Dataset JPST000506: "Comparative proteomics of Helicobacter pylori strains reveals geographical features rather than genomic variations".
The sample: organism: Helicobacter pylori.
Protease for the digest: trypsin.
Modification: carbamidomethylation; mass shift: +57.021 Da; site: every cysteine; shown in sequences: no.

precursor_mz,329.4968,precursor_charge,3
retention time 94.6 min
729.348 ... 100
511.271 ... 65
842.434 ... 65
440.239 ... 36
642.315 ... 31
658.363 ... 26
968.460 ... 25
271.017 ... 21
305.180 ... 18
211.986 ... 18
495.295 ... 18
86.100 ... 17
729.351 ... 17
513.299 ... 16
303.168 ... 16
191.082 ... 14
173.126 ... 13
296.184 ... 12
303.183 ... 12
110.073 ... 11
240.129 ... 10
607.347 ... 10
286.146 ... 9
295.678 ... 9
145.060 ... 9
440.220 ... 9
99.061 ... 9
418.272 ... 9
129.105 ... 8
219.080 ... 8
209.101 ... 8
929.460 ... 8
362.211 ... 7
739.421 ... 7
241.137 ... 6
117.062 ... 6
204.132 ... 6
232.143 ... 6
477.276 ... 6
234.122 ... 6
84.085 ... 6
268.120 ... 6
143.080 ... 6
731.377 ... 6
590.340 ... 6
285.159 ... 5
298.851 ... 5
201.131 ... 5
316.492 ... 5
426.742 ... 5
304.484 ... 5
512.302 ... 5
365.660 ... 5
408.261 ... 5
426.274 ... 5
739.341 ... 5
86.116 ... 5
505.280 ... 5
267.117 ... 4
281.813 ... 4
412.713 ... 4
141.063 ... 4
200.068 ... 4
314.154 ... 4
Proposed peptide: GSISMAHAGR
Posterior probability: 50%
Competing matches: GSLSMAHAGR, 50%
I/L variants: identical fragment masses.
Precursor neutral mass: 985.469 Da
Ion assignments for the first candidate: 232.143 [y2] | 303.183 [y3] | 440.239 [y4] | 511.271 [y5] | 642.315 [y6] | 729.348 [y7] | 842.434 [y8] | 929.460 [y9] | 145.060 [b2] | 286.146 [y3-17] | 412.713 [y8-18^2+] | 219.080 [internal-SM] | 110.073 [imm. H]